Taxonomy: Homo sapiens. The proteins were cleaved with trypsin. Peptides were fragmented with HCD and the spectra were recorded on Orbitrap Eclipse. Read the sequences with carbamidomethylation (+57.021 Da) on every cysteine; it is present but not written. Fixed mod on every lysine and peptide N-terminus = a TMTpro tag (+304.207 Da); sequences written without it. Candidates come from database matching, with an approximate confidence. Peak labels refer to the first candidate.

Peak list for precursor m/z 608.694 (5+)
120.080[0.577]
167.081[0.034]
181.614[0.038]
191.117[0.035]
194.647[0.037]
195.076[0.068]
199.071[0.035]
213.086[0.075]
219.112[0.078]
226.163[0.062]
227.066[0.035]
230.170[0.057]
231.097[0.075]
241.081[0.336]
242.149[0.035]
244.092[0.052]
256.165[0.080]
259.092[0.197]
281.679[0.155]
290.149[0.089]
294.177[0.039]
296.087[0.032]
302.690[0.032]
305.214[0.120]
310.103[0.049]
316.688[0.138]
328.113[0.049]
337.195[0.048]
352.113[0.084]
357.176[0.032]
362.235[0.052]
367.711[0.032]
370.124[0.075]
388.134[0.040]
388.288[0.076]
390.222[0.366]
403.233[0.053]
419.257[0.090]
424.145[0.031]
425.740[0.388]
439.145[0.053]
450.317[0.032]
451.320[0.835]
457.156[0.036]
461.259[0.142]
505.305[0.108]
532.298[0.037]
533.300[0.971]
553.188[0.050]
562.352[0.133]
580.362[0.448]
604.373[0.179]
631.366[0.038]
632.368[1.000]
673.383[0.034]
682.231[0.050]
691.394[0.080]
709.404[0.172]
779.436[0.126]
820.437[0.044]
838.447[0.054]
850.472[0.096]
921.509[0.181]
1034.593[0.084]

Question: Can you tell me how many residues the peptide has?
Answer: The peptide is 21 residues long.

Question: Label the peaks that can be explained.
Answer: 451.320: y1; 226.163: y1^2; 580.362: y2; 709.404: y3; 838.447: y4; 362.235: b1; 419.257: b2; 533.300: b3; 632.368: b4; 779.436: b5; 850.472: b6; 921.509: b7; 1034.593: b8; 562.352: y2-18; 281.679: y2-18^2; 691.394: y3-18; 820.437: y4-18; 505.305: a3; 604.373: a4; 191.117: internal FA-28; 219.112: internal FA; 231.097: internal EE-28; 241.081: internal EE-18; 242.149: internal IQ; 244.092: internal QD; 256.165: internal AAL; 259.092: internal EE; 290.149: internal FAA; 357.176: internal IQD; 370.124: internal EEE-18; 388.134: internal EEE; 403.233: internal FAAL; 120.080: imm F; 305.214: cleaved tag

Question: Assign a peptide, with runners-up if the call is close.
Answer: GGNVFAALIQDQS[+79.9663]EEEEEEEK (confidence 99%)

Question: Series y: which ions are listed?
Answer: y1, y2, y3 and y4.

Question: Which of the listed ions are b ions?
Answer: b1, b2, b3, b4, b5, b6, b7 and b8.